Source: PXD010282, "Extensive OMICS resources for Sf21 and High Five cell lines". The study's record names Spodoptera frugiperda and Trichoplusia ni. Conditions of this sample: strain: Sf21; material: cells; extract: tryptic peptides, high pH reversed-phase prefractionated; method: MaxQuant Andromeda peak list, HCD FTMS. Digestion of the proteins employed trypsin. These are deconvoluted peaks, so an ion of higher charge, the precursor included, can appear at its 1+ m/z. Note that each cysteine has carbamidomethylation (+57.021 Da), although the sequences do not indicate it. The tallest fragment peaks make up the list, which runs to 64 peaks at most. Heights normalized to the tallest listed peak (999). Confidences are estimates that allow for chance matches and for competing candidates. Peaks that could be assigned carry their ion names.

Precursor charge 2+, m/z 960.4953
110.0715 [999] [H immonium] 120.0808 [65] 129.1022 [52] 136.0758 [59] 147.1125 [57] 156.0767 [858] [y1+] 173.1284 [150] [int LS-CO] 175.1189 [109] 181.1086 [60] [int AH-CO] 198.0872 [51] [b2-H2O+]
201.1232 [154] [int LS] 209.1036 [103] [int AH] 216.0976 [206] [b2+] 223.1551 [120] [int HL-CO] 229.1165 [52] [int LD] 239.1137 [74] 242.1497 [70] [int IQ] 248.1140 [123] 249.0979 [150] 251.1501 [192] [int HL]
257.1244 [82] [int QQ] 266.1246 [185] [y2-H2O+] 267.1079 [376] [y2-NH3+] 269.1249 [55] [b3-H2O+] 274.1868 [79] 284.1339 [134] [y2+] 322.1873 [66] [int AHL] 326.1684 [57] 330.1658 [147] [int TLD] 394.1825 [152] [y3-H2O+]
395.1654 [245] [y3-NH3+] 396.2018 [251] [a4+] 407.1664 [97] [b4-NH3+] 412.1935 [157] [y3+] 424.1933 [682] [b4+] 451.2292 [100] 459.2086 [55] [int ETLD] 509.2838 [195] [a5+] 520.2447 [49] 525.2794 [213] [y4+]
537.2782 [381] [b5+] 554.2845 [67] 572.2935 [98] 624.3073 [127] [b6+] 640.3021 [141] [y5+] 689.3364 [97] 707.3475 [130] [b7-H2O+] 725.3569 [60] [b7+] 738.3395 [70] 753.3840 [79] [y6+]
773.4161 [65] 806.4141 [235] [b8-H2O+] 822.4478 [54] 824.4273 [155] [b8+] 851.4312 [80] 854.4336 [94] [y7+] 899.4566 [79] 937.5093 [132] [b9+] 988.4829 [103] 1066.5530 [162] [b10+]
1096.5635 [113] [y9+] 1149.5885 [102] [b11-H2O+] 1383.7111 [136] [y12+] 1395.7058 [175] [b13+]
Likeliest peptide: NTAHLSTVLETLDIQQH (confidence 99%)
Formula: C82H134N24O29
Calculated monoisotopic mass: 1918.9749 Da
Matched intensity: 83%
Bond coverage: 14 of 16
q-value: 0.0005
Protein match: COP9 signalosome complex subunit 3 (LOC118263240, A0A2H1VGU3)
Position in protein: 38-54
Measured neutral mass: 1918.976 Da
Cleavage: one end was not made by the enzyme